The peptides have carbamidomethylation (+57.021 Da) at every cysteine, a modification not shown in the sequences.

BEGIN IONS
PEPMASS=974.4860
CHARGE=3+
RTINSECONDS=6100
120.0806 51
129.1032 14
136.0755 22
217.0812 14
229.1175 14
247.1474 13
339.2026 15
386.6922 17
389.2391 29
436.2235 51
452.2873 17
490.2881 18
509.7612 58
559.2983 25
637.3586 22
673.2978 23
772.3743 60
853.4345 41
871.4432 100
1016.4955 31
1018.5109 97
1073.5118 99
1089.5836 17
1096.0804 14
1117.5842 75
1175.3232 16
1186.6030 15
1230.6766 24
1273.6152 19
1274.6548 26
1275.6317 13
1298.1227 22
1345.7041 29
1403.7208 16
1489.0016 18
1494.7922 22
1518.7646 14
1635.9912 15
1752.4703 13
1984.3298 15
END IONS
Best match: RCGALDVVFVIDSSESIGYTN[Deamidated]FTLEK, high, 95%
Elemental formula: C129H201N31O44S
Calculated monoisotopic mass: 2920.4164 Da
Precursor error: +6.7 ppm
Explained intensity: 82%
Bond coverage: 16 of 25
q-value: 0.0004
From protein: Collagen alpha-2(VI) chain (Col6a2, Q02788)
Peak assignments: {"Imm-F": 120.0806, "y1-H2O": 129.1032, "Imm-Y": 136.0755, "internal SE": 217.0812, "internal LD": 229.1175, "b7 2+": 386.6922, "y3": 389.2391, "b8 2+": 436.2235, "y4": 490.2881, "b9 2+": 509.7612, "b10 2+": 559.2983, "y5": 637.3586, "b6": 673.2978, "b7": 772.3743, "y7": 853.4345, "b8": 871.4432, "y8": 1016.4955, "b9": 1018.5109, "y9": 1073.5118, "a10": 1089.5836, "b10": 1117.5842, "y10": 1186.6030, "b11": 1230.6766, "y11": 1273.6152, "y23 2+": 1274.6548, "b12": 1345.7041}

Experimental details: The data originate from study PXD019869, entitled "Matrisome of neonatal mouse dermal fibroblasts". Material from Mus musculus was analysed. Proteolytic enzyme: trypsin. The mass spectrometer was LTQ Orbitrap Velos.